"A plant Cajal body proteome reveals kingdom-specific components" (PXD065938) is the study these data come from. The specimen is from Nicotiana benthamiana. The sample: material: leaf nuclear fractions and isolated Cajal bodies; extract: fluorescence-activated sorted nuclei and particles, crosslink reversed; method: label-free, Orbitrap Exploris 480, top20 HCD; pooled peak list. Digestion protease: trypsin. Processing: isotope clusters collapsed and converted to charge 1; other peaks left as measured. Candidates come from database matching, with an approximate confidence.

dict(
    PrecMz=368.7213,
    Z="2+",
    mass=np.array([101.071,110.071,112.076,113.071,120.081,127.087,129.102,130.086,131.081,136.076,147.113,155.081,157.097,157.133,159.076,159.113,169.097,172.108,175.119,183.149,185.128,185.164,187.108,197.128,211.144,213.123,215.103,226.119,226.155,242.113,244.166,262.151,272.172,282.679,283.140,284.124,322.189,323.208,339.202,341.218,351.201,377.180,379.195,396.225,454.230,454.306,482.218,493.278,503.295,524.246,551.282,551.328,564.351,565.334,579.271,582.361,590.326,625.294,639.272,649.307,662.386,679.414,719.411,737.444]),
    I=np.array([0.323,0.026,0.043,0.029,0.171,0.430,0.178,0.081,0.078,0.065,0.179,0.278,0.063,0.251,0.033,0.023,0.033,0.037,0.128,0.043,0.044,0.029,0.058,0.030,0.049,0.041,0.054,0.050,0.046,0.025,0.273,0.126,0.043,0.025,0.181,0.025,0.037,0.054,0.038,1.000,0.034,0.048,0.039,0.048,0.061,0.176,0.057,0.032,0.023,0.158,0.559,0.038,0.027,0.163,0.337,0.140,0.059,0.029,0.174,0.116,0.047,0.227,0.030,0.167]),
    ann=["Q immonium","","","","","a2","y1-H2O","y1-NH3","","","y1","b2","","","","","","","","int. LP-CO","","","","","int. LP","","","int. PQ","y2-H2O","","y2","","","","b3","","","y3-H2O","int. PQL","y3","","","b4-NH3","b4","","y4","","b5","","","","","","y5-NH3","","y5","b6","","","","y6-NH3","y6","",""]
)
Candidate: GPQLPPK
Chance of being right: 95%
Share of listed intensity explained: 55%; Bonds covered: 6 of 6; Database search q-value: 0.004; Neutral mass: 735.428 Da